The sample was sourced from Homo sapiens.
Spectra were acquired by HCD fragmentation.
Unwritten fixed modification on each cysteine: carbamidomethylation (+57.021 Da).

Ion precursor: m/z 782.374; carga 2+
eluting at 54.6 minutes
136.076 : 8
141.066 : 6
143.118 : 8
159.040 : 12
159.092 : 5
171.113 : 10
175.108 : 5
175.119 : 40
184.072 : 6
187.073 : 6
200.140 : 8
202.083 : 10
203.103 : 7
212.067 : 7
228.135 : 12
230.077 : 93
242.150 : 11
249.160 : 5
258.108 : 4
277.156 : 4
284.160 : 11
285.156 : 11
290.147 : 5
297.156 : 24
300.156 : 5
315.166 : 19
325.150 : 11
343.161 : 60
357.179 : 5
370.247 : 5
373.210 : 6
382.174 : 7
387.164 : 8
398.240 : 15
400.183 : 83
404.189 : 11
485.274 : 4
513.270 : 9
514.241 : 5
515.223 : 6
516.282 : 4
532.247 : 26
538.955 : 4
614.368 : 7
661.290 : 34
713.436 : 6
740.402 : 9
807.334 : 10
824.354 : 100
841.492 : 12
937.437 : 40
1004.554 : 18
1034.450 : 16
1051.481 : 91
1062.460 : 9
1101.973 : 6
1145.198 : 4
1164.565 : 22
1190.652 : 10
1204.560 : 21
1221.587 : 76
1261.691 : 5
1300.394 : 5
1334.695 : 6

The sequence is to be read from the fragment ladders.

The precursor at m/z 782.374 with charge 2+ has a neutral mass of 1562.733 Da.

y series | from C-terminus | start H2O + H+ (19.018):
y1 175.119: +156.101 = R
y2 290.147: +115.028 = D
y3 404.189: +114.042 = N
y4 532.247: +128.058 = Q
y5 661.290: +129.043 = E
y6 824.354: +163.064 = Y
y7 937.437: +113.083 = L/I
y8 1051.481: +114.044 = N
y9 1164.565: +113.084 = L/I
y10 1221.587: +57.022 = G
Step from the final y ion to the whole peptide (MH+): 342.15 = residues left unassigned

b-ion series, N-terminus onward, starting at 1.007 (a proton):
b1 159.040: +158.033 = D with the terminal +43.01
b2 230.077: +71.037 = A
b3 343.161: +113.084 = L/I
b4 400.183: +57.022 = G
b5 513.270: +113.087 = L/I

Result: [+43.0058]-DALGLNIYEQNDR, 1562.732 Da (calculated). Note that the steps do not separate L from I.

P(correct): 99%
Assigned peaks:
| m/z | ion |
|---|---|
| 136.076 | imm Y |
| 143.118 | int(LG-CO) |
| 159.040 | b1 |
| 171.113 | int(LG) |
| 175.119 | y1 |
| 200.140 | int(LN-CO) |
| 202.083 | a2 |
| 212.067 | b2-H2O |
| 228.135 | int(LN) |
| 230.077 | b2 |
| 242.150 | int(ALG) |
| 249.160 | int(IY-CO) |
| 258.108 | int(EQ) |
| 277.156 | int(IY) |
| 285.156 | int(GLN) |
| 290.147 | y2 |
| 315.166 | a3 |
| 325.150 | b3-H2O |
| 343.161 | b3 |
| 382.174 | b4-H2O |
| 387.164 | y3-NH3 |
| 398.240 | int(LGLN) |
| 400.183 | b4 |
| 404.189 | y3 |
| 485.274 | a5 |
| 513.270 | b5 |
| 514.241 | y4-H2O |
| 515.223 | y4-NH3 |
| 532.247 | y4 |
| 661.290 | y5 |
| 807.334 | y6-NH3 |
| 824.354 | y6 |
| 937.437 | y7 |
| 1034.450 | y8-NH3 |
| 1051.481 | y8 |
| 1164.565 | y9 |
| 1204.560 | y10-NH3 |
| 1221.587 | y10 |